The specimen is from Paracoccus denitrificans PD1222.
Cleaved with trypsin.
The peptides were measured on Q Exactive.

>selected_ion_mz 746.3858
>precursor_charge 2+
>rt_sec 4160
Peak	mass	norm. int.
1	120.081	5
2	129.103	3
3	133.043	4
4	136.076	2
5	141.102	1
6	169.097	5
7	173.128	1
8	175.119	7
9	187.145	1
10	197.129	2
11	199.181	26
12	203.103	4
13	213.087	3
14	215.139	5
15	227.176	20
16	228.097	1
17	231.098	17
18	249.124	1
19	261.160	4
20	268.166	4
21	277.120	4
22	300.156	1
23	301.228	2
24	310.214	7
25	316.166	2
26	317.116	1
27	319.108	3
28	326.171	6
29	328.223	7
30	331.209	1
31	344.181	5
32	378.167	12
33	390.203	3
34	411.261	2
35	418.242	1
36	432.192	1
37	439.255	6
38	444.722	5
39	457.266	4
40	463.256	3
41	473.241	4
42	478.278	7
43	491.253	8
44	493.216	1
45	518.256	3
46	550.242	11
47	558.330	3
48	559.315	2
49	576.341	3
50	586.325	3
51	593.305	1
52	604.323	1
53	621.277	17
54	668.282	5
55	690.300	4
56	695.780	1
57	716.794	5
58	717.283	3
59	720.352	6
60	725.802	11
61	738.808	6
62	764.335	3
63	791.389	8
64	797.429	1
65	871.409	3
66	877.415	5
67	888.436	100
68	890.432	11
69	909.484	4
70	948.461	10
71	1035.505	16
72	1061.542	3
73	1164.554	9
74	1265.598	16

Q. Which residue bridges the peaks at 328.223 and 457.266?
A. For a gap of 129.043, the match is glutamate (E), with residue mass 129.043.

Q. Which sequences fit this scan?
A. ILTEFPAVAGAC[+57.0215]SR [99%]

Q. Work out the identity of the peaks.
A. y(1) 175.12; y(4) 493.22; y(5) 550.24; y(6) 621.28; y(7) 720.35; y(8) 791.39; y(9) 888.44; y(9)(2+) 444.72; y(10) 1035.51; y(10)(2+) 518.26; y(11) 1164.55; y(12) 1265.60; b(2) 227.18; b(3) 328.22; b(4) 457.27; y(9)-NH3 871.41; b(3)-H2O 310.21; b(4)-H2O 439.26; b(5)-H2O 586.33; a(2) 199.18; internal PA-CO 141.10; internal PA 169.10; internal LT-CO 187.15; internal LT-H2O 197.13; internal TE-CO 203.10; internal TE-H2O 213.09; internal LT 215.14; internal TE 231.10; internal EF-CO 249.12; internal PAV 268.17; internal EF 277.12; internal FPA 316.17; internal AC[+57.0215]S 319.11; internal LTE-H2O 326.17; internal LTE 344.18; internal TEF 378.17; internal LTEF 491.25; immonium F 120.08; immonium C(cam) 133.04